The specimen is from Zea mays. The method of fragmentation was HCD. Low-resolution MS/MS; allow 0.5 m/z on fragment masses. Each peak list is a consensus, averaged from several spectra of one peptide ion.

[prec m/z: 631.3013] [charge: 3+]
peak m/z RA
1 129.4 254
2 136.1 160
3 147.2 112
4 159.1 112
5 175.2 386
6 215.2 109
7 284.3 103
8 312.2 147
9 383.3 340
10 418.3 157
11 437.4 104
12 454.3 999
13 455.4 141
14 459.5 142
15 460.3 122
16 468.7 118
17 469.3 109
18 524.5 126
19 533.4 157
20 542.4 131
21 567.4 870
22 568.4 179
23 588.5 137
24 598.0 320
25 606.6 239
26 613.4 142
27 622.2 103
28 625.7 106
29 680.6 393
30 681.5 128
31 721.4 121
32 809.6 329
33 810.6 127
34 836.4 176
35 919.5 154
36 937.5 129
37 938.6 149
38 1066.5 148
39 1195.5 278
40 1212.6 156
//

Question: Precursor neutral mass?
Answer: Mass (neutral) 1890.882 Da, computed as (m/z − 1.00728) × 3.

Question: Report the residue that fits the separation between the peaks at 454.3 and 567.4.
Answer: That is a gap of 113.1, so it matches leucine or isoleucine (L/I) (residue mass 113.1).

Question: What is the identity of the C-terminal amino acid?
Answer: Residue: arginine (R).

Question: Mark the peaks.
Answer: y1 = 175.2, y3 = 383.3, y4 = 454.3, y5 = 567.4, y5++ = 284.3, y6 = 680.6, y7 = 809.6, y8 = 938.6, b10++ = 542.4, b11 = 1212.6, b7-NH3 = 721.4, b8-NH3 = 836.4, b10-NH3 = 1066.5, b10-H2O++ = 533.4, b11-NH3 = 1195.5, b11-H2O++ = 598.0, y2 or b6++ = 312.2, y4-NH3 or a4 = 437.4, prec-H2O+++ = 625.7, y4 iso1 = 455.4, y5 iso1 = 568.4, y6 iso1 = 681.5, y7 iso1 = 810.6

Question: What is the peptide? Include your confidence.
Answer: QAQHGTDDTEELLAAHR, probability 99%